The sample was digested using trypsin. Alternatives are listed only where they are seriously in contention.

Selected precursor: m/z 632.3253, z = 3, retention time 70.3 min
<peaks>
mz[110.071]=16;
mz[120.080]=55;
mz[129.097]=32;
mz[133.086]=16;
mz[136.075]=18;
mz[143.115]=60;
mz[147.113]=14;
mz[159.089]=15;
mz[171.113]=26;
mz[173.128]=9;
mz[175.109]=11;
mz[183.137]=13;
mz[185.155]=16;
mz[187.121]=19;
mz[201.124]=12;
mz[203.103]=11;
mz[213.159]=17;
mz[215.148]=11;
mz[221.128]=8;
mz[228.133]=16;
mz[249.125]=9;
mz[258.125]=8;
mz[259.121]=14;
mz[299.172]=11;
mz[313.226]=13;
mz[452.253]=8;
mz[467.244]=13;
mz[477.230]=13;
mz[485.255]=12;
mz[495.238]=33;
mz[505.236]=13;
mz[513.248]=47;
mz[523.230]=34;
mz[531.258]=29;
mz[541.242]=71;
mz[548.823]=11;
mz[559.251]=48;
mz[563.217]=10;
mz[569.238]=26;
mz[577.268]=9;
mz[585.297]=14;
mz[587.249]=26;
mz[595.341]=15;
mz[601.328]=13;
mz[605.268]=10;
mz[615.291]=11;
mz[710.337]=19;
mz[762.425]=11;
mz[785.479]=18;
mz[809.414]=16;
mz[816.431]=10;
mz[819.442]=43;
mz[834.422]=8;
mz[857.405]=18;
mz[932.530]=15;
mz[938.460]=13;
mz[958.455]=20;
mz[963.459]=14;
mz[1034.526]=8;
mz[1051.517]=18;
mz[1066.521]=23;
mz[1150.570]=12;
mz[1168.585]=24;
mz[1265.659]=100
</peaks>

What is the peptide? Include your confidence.
#1 GLGIAWEPLTFEEYAAK: confident

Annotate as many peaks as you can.
  120.080 immonium F
  136.075 immonium Y
  147.113 y1
  171.113 b2
  201.124 y2-NH3
  228.133 b3
  452.253 y4
  710.337 y6
  834.422 y14++
  857.405 y7
  958.455 y8
  1150.570 y10-H2O
  1168.585 y10

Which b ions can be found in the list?
b2 and b3.

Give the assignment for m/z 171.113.
m/z 171.113 is assigned as b2, that is, the first 2 residues (GL), charge 1+.